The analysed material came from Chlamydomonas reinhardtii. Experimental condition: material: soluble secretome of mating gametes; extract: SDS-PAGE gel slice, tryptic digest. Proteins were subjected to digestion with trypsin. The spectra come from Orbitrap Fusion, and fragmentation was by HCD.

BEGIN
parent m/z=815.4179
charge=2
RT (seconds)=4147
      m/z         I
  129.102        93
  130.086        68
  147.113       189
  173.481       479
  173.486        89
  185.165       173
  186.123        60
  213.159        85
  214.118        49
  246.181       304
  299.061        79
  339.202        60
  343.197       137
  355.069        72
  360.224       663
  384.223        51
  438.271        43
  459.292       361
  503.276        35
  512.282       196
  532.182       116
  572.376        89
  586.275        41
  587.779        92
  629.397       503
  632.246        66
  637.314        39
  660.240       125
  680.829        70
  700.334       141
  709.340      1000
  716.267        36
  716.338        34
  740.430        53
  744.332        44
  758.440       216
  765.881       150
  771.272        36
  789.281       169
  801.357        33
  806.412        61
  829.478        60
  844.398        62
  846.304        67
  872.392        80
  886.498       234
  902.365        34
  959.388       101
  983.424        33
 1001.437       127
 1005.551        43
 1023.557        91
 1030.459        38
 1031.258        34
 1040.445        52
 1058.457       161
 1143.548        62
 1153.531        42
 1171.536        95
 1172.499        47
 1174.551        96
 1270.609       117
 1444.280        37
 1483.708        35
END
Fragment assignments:
y1 +K	147.113
y2 +V	246.181
y3 +N	360.224
y4 +V	459.292
y5 +L	572.376
y6 +G	629.397
y7 +E	758.440
y8 +A	829.478
y9 +G	886.498
y10 +H	1023.557
y10++	512.282
y11 +C[Trioxidation]	1174.551
y11++	587.779
y12++ +V	637.314
y13++ +S	680.829
y14++ +G	709.340
y15++ +I	765.881
b2 +VI	213.159
b7	744.332
b8 +G	801.357
b9 +A	872.392
b10 +E	1001.437
b11 +G	1058.457
b12 +L	1171.536
b12++	586.275
b13 +V	1270.609
b15 +NV	1483.708
y1-H2O	129.102
y1-NH3	130.086
y3-NH3	343.197
y7-H2O	740.430
y10-H2O	1005.551
y10-H2O++	503.276
y14-H2O++	700.334
b4-H2O	339.202
b5-H2O	438.271
b10-H2O	983.424
b11-H2O	1040.445
b12-H2O	1153.531
a2	185.165
a7	716.338
a9	844.398
a11	1030.459
a12	1143.548
precursor-H2O++	806.412
internal VN-CO	186.123
internal VN	214.118
internal GLVN	384.223
First choice: VIGSVC[Trioxidation]HGAEGLVNVK, 90%
Precursor mass error: +1.3 ppm; Explained intensity: 81%; Protein: DJ-1/PfpI domain-containing protein (CHLRE_01g004900v5, A0A2K3E4Y8); Position in protein: 128-143; Order taken from the database: none